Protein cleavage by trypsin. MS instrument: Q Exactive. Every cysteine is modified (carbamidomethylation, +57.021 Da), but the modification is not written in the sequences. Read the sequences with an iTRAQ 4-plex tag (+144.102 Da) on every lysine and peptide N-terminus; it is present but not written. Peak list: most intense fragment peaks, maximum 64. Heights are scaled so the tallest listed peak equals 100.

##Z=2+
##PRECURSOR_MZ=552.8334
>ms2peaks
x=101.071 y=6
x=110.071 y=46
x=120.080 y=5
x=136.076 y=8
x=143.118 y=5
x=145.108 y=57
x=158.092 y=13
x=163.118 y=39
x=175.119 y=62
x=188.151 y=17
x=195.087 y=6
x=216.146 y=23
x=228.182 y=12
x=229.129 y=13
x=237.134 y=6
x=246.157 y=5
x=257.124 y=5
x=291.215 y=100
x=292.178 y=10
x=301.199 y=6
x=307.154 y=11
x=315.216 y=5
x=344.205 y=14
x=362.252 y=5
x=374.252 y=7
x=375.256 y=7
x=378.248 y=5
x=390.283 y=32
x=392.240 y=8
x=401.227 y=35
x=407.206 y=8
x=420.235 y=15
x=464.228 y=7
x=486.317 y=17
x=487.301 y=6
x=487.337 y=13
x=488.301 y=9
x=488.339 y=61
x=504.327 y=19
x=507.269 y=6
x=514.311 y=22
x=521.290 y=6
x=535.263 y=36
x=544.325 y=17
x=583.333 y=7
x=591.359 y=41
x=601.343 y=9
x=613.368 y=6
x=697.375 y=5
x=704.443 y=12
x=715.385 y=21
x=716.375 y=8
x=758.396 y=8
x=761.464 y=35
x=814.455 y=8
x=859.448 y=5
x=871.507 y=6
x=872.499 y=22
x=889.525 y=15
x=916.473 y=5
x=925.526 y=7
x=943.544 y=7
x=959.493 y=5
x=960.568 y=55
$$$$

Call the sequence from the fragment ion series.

The precursor's neutral mass is 1103.652 Da, given m/z 552.8334 and charge 2+.

y series, C-terminal residue first, counted from water plus a proton (19.018):
y1 291.215: +272.197 = K(+144.10)
y2 390.283: +99.068 = V
y3 504.327: +114.044 = N
y4 591.359: +87.032 = S
y5 704.443: +113.084 = L/I
y6 761.464: +57.021 = G
y7 889.525: +128.061 = Q
What remains between the final y ion and the whole peptide (MH+)? 215.13 = A with the terminal +144.10

b ions read from the N-terminal end; the starting point is a proton (1.007):
b1 216.146: +215.139 = A with the terminal +144.10
b2 344.205: +128.059 = Q
b3 401.227: +57.022 = G
b4 514.311: +113.084 = L/I
b5 601.343: +87.032 = S
b6 715.385: +114.042 = N
b7 814.455: +99.070 = V
Difference between MH+ less water and the last b ion: 272.19 = K(+144.10)

The peptide matched here is AQGLSNVK; its mass is calculated as 1103.654 Da. Telling L from I takes more than these masses.

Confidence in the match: firm, 99%
Assigned peaks: 291.22 = y1, 390.28 = y2, 504.33 = y3, 591.36 = y4, 704.44 = y5, 761.46 = y6, 889.53 = y7, 216.15 = b1, 344.21 = b2, 401.23 = b3, 514.31 = b4, 601.34 = b5, 715.39 = b6, 814.46 = b7, 486.32 = y3-H2O, 487.30 = y3-NH3, 871.51 = y7-H2O, 872.50 = y7-NH3, 583.33 = b5-H2O, 697.38 = b6-H2O, 188.15 = a1, 544.33 = parent-NH3 2+, 101.07 = immonium Q, 145.11 = whole tag